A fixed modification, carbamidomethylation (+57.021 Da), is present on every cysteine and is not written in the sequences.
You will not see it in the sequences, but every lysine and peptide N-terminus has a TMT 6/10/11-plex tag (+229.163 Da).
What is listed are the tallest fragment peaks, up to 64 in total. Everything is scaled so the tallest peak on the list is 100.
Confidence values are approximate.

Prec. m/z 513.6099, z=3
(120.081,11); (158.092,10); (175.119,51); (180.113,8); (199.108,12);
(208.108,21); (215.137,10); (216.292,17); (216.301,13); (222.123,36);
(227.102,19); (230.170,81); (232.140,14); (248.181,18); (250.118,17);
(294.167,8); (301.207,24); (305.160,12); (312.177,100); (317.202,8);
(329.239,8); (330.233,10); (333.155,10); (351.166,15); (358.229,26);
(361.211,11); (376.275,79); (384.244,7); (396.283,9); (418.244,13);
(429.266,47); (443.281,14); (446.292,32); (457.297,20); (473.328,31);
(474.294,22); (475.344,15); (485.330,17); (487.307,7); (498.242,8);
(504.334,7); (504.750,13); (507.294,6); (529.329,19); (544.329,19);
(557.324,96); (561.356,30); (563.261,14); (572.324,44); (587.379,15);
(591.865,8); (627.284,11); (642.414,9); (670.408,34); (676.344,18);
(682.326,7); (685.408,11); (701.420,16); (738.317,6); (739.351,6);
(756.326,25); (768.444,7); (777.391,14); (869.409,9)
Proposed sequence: AQQLIEEADHR - 99%
Modifications: only the fixed ones
Calculated monoisotopic mass: 1537.8052 Da
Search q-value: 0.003
Precursor neutral mass: 1537.808 Da
Stretches of unproven order: A8-D9
Fragment ions: y2 312.18; b3 557.32; whole tag 230.17; y1 175.12; b2 429.27; b4 670.41; y6 756.33; b1 301.21; a3 529.33; y5 627.28; y1-NH3 158.09; a4 642.41; y7 869.41; y2-H2O 294.17; y4 498.24; y6-H2O 738.32

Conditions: The biological source of the sample is Haliotis discus hannai. Sample conditions: run type: fraction series; material: cerebral ganglion; time of day: 00:00 (group D) and 12:00 (group L) mixed in TMT set. Proteins were digested with trypsin. The fragmentation method was HCD, and the measurements were made on LTQ FT.